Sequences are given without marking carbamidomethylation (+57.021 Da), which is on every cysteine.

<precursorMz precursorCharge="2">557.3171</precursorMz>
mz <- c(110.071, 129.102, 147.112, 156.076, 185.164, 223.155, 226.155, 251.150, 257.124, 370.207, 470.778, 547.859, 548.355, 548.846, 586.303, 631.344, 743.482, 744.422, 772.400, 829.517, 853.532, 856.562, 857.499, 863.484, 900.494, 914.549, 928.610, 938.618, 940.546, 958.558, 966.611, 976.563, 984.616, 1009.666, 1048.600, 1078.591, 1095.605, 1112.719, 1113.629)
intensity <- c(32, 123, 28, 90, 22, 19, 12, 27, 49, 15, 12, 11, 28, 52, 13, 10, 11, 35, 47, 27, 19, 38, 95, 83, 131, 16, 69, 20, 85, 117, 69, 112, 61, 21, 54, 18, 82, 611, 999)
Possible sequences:
- HLSRHILTH, probability 0.99
Formula: C49H80N18O12; Precursor mass error: -0.6 ppm; Matched intensity: 54%; Bonds covered: 6 of 8; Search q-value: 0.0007; Precursor neutral mass: 1112.620 Da; Order not shown by the fragments: S3-H5
Interpreted peaks: immonium H 110.071 | y1 156.076 | a2 223.155 | b2 251.150 | y2 257.124 | y3 370.207 | b8-H2O²⁺ 470.778 | b5 631.344 | b6 744.422 | a7 829.517 | b7 857.499 | y7 863.484 | b8-H2O 940.546 | b8 958.558 | y8 976.563 | precursor 1113.629

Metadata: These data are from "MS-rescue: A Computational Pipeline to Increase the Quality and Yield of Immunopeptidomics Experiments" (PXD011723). Sampled organism(s): Homo sapiens. Detergent lysis, W6/32 anti-HLA class I immunoprecipitation, acid elution, reversed-phase prefractionation pooled into two fractions (odd/even), nano-UPLC-MS/MS on Orbitrap Fusion Lumos, unspecific cleavage, label-free. These peptides were analyzed without prior protease digestion. For these measurements the instrument was Orbitrap Fusion Lumos.